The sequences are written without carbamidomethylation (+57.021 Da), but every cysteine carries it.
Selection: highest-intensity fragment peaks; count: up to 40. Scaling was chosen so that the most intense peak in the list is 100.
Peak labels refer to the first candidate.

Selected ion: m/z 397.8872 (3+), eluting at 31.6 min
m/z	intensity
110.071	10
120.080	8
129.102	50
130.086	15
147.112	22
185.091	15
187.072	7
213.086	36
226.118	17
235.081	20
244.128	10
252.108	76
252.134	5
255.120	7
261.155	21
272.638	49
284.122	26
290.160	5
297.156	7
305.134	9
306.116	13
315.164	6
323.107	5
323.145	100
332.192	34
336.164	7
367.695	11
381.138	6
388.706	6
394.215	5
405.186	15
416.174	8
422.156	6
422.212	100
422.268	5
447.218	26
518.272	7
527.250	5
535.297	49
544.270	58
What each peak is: 110.07 -> imm H; 129.10 -> y1-H2O; 130.09 -> y1-NH3; 147.11 -> y1; 185.09 -> PD-CO internal; 187.07 -> DA internal; 213.09 -> PD internal; 235.08 -> b2-NH3; 244.13 -> y2-NH3; 252.11 -> b2; 261.16 -> y2; 272.64 -> y5²⁺; 284.12 -> PDA internal; 305.13 -> b3-H2O; 306.12 -> b3-NH3; 315.16 -> y3-NH3; 323.15 -> b3; 332.19 -> y3; 394.22 -> a4; 405.19 -> b4-NH3; 422.21 -> b4; 447.22 -> y4; 518.27 -> b5-NH3; 535.30 -> b5; 544.27 -> y5
Ranking:
1) NHAVILPDANK: almost certain
Modified residues: none
Mass error: -0.8 ppm
Precursor neutral mass: 1190.640 Da
Residues whose order the peaks leave open: N1-H2

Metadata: Cleavage enzyme: trypsin. MS2 spectra: HCD, acquired on Q Exactive.